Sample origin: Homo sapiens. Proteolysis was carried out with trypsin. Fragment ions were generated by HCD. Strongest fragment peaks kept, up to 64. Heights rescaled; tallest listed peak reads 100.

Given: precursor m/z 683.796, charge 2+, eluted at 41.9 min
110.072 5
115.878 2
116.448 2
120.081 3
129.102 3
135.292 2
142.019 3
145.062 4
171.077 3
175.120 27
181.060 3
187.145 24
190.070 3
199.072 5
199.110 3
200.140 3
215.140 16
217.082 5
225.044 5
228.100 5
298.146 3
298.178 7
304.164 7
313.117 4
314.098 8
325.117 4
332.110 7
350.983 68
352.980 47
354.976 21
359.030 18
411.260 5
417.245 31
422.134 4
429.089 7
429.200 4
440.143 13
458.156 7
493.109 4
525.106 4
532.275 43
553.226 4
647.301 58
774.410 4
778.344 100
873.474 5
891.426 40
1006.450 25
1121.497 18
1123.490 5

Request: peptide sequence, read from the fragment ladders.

Precursor (2+) at m/z 683.796: neutral mass 1365.577 Da.

For the y series, read from the C-terminus and start from water plus a proton (19.018):
y1 175.120: +156.102 = R
y2 304.164: +129.044 = E
y3 417.245: +113.081 = L/I
y4 532.275: +115.030 = D
y5 647.301: +115.026 = D
y6 778.344: +131.043 = M
y7 891.426: +113.082 = L/I
y8 1006.450: +115.024 = perhaps D
y9 1121.497: +115.047 = D
Delta (MH+ - last y): 245.09 = a gap that may be M + N (this step gives no order)

Partial sequence: <245.09>D<115.024>LMDDLER. L = Leu or Ile.

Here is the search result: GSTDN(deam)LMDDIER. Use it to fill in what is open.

245.09: GST, 245.101 by calculation
115.024: N(deam), 115.027 by calculation
Peptide mass: 1365.572 Da (calculated).

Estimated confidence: 0.99
Peak assignments: 145.062 b2, 175.120 y1, 199.072 int(TD-H2O), 217.082 int(TD), 228.100 b3-H2O, 304.164 y2, 314.098 int(TDN(deam)-H2O), 332.110 int(TDN(deam)), 417.245 y3, 458.156 b5-H2O, 532.275 y4, 647.301 y5, 778.344 y6, 891.426 y7, 1006.450 y8, 1121.497 y9